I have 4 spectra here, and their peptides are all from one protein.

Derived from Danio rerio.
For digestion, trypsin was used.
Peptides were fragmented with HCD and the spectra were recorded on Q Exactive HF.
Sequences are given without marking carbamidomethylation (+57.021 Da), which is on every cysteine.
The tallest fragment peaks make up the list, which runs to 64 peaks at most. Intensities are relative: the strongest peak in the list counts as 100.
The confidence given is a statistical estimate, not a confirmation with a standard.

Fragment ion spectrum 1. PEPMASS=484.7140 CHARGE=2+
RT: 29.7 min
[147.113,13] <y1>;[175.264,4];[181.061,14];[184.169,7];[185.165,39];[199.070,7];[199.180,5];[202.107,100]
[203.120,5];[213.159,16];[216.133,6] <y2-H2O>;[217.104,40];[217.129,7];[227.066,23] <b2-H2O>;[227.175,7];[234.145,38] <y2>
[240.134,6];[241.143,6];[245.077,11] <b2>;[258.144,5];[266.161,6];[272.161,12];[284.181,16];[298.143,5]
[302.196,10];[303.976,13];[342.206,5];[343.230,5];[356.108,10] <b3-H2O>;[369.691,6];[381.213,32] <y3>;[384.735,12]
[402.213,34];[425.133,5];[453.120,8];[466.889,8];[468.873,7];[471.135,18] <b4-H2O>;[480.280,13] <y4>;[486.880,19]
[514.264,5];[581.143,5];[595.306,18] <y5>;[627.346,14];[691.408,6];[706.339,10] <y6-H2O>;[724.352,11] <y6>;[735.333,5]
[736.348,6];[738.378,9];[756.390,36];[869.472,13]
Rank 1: EDEDVFSK - 99%
Likely co-fragmented peptide: VLELTEHK (2+, m/z 484.77): b2 213.159, y4 514.264, y5 627.346, y6 756.390, y7 869.472

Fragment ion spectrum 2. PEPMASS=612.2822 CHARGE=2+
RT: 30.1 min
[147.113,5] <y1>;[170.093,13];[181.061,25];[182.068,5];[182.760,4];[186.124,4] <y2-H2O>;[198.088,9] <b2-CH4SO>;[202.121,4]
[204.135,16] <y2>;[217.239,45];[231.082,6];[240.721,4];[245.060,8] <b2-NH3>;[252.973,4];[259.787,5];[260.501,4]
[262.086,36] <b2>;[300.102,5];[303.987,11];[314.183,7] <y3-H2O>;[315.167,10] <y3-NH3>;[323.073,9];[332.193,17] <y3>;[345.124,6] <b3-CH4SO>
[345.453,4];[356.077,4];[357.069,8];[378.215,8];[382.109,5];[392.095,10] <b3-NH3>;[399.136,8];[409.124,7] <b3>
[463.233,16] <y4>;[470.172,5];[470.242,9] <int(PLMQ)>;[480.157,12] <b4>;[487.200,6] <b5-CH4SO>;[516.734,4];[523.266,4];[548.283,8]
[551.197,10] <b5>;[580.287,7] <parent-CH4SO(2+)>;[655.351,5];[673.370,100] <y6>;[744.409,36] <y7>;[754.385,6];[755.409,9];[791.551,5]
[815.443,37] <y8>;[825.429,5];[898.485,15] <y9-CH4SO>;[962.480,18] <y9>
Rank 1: NM(+15.99)M(+15.99)AAPLMQGK - 99%

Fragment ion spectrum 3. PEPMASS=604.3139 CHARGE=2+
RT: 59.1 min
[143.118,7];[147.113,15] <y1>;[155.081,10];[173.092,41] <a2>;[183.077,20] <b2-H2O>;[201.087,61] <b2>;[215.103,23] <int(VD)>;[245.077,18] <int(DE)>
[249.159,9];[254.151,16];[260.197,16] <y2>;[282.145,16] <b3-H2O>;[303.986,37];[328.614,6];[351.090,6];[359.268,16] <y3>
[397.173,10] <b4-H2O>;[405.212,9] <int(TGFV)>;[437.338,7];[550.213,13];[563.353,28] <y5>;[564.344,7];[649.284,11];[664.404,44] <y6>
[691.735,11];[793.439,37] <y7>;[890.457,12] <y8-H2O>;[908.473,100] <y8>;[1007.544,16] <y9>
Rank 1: EAVDETGFVIK - 99%

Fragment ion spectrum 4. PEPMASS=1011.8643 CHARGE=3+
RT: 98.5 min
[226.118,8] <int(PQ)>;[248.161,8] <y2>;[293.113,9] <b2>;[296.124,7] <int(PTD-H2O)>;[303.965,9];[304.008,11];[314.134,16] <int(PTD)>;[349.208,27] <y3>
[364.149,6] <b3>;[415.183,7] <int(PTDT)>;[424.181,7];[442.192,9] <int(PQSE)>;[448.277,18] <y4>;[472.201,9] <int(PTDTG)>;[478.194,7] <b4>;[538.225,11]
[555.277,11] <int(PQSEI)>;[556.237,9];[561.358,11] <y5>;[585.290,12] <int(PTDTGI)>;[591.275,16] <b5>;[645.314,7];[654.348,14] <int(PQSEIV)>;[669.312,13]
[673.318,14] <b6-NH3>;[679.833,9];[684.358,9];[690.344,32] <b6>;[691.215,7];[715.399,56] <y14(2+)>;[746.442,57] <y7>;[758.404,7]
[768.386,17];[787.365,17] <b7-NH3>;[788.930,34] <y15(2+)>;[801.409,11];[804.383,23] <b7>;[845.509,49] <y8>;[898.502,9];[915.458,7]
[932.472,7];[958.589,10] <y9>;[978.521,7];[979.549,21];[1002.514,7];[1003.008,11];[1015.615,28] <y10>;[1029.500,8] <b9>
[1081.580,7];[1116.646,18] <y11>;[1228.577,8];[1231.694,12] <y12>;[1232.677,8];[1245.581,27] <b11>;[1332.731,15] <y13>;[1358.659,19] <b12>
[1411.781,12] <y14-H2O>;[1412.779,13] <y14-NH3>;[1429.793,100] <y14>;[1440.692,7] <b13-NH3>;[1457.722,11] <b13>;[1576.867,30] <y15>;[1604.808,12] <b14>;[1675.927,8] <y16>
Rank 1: YEANLVNPQSEIVFPTDTGIVGQIVTTK - 99%

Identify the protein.
Phosphodiesterase (pde6c, Q6P4P8).

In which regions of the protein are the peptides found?
YEANLVNPQSEIVFPTDTGIVGQIVTTK (119-146), NMMAAPLMQGK (174-184), EDEDVFSK (204-211), EAVDETGFVIK (371-381).

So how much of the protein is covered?
Coverage: 58 of 852 residues, 7%.